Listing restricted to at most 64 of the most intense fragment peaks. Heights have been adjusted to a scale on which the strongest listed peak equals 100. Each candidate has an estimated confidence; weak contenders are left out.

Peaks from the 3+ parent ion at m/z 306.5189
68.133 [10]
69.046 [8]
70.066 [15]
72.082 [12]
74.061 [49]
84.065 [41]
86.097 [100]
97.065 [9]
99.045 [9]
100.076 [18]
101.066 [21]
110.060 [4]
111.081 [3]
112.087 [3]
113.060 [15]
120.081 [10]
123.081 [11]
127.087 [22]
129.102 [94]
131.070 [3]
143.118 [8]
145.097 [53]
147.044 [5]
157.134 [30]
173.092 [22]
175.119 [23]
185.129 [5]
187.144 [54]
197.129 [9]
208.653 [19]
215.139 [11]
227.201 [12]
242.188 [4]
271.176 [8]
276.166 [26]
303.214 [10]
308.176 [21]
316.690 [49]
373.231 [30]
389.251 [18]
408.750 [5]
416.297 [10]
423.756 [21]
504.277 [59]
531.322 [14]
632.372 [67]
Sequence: TAITDLKR
Confidence: almost certain, 99%
Other candidates: none close
Molecular formula: C39H72N12O13; Explained intensity: 56%; Order not shown by the fragments: none
Peak labels:
- 86.097: immonium L/I
- 632.372: y5
- 187.144: int(IT-CO)
- 145.097: a2
- 316.690: y5++
- 74.061: a1
- 157.134: int(AI-CO)
- 373.231: y6++
- 175.119: y1
- 173.092: b2
- 308.176: y5-NH3++
- 208.653: y3++
- 531.322: y4
- 215.139: int(IT)
- 416.297: y3
- 303.214: y2
- 197.129: int(IT-H2O)
- 185.129: int(AI)
- 408.750: y7++
- 242.188: int(LK)
- 112.087: immonium R-NH3

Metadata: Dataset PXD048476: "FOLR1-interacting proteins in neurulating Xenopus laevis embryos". Sample species: Xenopus laevis. Proteolytic enzyme: trypsin. Acquisition was done on Q Exactive.